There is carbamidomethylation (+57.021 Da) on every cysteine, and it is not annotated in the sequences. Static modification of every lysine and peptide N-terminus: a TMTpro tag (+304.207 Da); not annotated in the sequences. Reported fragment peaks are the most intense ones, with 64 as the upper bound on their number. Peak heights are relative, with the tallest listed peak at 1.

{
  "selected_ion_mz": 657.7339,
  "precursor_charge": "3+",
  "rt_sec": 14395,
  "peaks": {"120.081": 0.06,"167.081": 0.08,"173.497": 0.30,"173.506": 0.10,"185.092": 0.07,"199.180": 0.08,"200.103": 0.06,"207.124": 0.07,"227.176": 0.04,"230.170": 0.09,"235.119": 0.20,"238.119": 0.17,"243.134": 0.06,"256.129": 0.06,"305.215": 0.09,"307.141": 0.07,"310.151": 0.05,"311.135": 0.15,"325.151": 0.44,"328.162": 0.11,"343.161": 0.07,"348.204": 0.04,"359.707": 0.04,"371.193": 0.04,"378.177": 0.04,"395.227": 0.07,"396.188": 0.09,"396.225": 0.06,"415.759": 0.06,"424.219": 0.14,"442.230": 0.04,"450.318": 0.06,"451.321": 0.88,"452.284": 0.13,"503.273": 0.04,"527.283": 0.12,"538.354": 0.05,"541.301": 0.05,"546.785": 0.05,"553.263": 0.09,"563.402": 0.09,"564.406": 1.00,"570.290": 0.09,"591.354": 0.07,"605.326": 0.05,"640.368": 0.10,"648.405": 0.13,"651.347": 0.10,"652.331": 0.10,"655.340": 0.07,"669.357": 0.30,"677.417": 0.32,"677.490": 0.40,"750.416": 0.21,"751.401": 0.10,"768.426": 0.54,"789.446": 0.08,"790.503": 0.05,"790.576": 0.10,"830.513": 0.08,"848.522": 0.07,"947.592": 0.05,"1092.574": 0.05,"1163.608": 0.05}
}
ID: FPVISVPHLPEK (firm)
Elemental formula: C82[13C]14H153N17[15N]4O22
Precursor error: -2.6 ppm
Share of listed intensity explained: 23%
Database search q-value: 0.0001
Source protein: Sorting nexin-18 (Snx18, Q91ZR2)
Residues: 317-328
Observed mass: 1970.180 Da
Fragment annotation:
451.321: y1
677.417: y3
452.284: b1
648.405: b3
305.215: whole tag
830.513: b5-H2O
848.522: b5
591.354: b8++
120.081: imm F
947.592: b6
790.503: y4
348.204: PHL internal

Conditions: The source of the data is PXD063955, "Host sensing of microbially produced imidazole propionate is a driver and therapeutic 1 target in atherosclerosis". The sample originates from Mus musculus. Digested with trypsin. Which instrument and fragmentation? Orbitrap Fusion and HCD.